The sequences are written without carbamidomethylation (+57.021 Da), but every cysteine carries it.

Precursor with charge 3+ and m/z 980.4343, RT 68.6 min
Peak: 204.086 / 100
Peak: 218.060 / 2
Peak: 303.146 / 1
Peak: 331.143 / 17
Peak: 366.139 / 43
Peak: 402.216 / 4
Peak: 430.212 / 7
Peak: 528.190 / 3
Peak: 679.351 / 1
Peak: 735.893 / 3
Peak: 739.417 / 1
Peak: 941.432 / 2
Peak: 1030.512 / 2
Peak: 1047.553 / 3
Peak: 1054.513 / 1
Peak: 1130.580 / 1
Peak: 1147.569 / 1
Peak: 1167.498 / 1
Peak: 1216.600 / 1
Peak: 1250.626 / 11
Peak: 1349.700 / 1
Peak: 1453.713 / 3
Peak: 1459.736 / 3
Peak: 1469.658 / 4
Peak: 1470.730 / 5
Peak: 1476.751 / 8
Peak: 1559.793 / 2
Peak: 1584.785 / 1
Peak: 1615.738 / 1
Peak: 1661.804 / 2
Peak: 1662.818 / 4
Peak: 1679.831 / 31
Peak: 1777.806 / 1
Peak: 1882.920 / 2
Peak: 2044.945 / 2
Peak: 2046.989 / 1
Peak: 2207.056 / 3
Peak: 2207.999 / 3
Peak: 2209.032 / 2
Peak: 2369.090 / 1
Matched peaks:
1047.553 y9
218.060 b2 +CG
331.143 b3 +L
430.212 b4 +V
739.417 b7 +PVL
1216.600 b11
1030.512 y9-NH3
303.146 a3
402.216 a4
204.086 oxonium HexNAc
366.139 oxonium HexHexNAc
528.190 oxonium Hex2HexNAc
1476.751 Y0
1679.831 Y1
1882.920 Y2
2044.945 Y3
2369.090 Y5
Sequence: CGLVPVLAENYN[+1460.5288]K isolated at M+2
How sure: 90%
Modified residues: an N-glycan of composition HexNAc4Hex4 on N12
Theoretical neutral mass: 2936.2730 Da
Matched intensity: 80%
Source protein: Serotransferrin (TF, P02787)
Residues: 421-433
Precursor neutral mass: 2938.281 Da (M+2 peak)

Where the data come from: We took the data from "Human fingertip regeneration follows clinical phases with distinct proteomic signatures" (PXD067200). The sample material stems from Homo sapiens. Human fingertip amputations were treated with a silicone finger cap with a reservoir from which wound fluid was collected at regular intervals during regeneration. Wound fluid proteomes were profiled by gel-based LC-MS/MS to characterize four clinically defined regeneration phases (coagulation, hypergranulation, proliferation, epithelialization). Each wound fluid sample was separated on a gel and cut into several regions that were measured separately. Recorded for this sample: material: wound fluid; clinical group: fingertip amputation wound; treatment: silicone finger cap. Protein cleavage by trypsin. MS instrument: Q Exactive HF.